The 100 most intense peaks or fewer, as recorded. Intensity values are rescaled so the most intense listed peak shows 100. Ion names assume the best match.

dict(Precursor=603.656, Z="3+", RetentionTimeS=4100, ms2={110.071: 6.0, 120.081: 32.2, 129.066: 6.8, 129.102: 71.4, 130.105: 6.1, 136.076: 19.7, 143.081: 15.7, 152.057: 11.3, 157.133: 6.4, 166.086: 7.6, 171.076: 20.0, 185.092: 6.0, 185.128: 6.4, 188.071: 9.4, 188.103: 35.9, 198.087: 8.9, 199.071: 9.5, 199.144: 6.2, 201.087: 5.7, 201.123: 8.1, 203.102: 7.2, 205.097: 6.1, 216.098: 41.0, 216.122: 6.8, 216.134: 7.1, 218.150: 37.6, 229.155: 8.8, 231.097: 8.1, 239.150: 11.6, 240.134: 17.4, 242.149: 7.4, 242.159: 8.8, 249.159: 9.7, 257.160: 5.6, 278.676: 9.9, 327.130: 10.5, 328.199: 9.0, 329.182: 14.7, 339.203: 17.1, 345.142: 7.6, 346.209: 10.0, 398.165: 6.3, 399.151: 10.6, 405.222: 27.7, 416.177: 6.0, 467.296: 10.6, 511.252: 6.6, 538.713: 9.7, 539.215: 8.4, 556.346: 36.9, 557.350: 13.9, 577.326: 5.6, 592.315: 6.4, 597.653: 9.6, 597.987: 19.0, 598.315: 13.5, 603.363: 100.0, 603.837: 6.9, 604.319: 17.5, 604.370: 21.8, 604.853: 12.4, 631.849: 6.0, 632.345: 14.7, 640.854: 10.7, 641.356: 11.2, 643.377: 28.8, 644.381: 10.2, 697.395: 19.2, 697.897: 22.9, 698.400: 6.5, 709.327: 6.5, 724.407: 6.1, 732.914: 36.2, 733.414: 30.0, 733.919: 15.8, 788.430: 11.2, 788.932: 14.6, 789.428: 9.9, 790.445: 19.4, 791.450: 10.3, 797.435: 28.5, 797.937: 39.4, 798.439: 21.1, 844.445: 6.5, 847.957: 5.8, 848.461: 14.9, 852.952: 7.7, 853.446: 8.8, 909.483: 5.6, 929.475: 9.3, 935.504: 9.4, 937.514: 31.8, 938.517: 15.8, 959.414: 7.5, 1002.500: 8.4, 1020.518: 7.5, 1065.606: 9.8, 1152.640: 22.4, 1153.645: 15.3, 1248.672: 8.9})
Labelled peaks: 218.150: y2, 346.209: y3, 556.346: y5, 278.676: y5 2+, 643.377: y6, 790.445: y7, 937.514: y8, 1065.606: y9, 1152.640: y10, 640.854: y11 2+, 697.395: y12 2+, 732.914: y13 2+, 797.435: y14 2+, 847.957: y15 2+, 216.098: b2, 345.142: b3, 416.177: b4, 201.123: y2-NH3, 328.199: y3-H2O, 329.182: y3-NH3, 631.849: y11-H2O 2+, 632.345: y11-NH3 2+, 724.407: y13-NH3 2+, 788.430: y14-H2O 2+, 198.087: b2-H2O, 199.071: b2-NH3, 327.130: b3-H2O, 398.165: b4-H2O, 399.151: b4-NH3, 511.252: b5-H2O, 188.103: a2, 597.653: prec-H2O 3+, 157.133: internal-AL-CO, 185.092: internal-SP, 185.128: internal-AL, 201.087: internal-EA, 203.102: internal-TE-CO, 216.134: internal-SK, 231.097: internal-TE, 242.149: internal-LQ, 257.160: internal-QK, 339.203: internal-PLQ, 467.296: internal-PLQK, 120.081: Imm-F, 557.350: y5 M+1, 597.987: prec-H2O 3+ M+1, 641.356: y11 2+ M+1, 644.381: y6 M+1, 697.897: y12 2+ M+1, 698.400: y12 2+ M+2, 733.414: y13 2+ M+1, 733.919: y13 2+ M+2, 788.932: y14-H2O 2+ M+1, 789.428: y14-H2O 2+ M+2, 791.450: y7 M+1, 797.937: y14 2+ M+1, 798.439: y14 2+ M+2, 938.517: y8 M+1, 1153.645: y10 M+1
Best hit: NTEALQSKFFSPLQKA, 99%
Modifications: none
Formula: C82H129N21O25
Share of listed intensity explained: 61%
Cleavages seen: 13 of 15
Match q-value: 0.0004
Protein match: 2,4-dienoyl-CoA reductase [(3E)-enoyl-CoA-producing], mitochondrial (DECR1, Q16698)
Location: 35-50
Taxon: Homo sapiens
Observed mass: 1807.946 Da
Order not fixed by the main ion series: P12-L13, K15-A16

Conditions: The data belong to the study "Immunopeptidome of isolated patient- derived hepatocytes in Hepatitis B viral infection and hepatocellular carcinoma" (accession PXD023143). Sampled organism(s): Homo sapiens. Peptides analyzed as is, no protease digest. Acquisition details: instrument Orbitrap Fusion Lumos, fragmentation HCD.